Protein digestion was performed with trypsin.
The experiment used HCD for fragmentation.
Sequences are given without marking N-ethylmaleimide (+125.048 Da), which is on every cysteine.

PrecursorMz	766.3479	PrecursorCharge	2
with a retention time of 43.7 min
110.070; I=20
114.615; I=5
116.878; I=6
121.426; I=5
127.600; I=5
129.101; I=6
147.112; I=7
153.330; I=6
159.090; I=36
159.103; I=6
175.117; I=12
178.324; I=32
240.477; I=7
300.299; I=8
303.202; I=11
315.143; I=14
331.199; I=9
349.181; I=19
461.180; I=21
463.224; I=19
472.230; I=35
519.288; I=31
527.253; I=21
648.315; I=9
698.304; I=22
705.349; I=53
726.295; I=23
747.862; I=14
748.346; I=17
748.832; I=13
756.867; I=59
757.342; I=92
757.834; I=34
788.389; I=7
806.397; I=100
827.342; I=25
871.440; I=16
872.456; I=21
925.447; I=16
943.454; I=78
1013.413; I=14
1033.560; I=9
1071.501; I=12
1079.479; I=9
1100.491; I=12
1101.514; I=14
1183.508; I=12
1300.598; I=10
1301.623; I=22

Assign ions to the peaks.
175.117 = y_1; 349.181 = y_3; 519.288 = y_5; 705.349 = y_7; 806.397 = y_8; 943.454 = y_9; 472.230 = y_9²⁺; 461.180 = b_3; 726.295 = b_5; 827.342 = b_6; 1013.413 = b_8; 1183.508 = b_10; 788.389 = y_8-H2O; 925.447 = y_9-H2O; 463.224 = y_9-H2O²⁺; 527.253 = y_10-H2O²⁺; 698.304 = a_5; 757.342 = precursor-H2O²⁺; 757.834 = precursor-NH3²⁺; 315.143 = int. WQ; 110.070 = imm(H); 159.090 = imm(W)

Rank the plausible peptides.
(-17.03)-QYWQHTGEGISSR (confidence 0.99)

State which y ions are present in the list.
y1, y3, y5, y7, y8 and y9.

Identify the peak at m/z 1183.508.
The peak at m/z 1183.508 belongs to b_10, i.e. the first 10 residues (QYWQHTGEGI), charge 1+.

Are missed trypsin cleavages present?
No site was missed.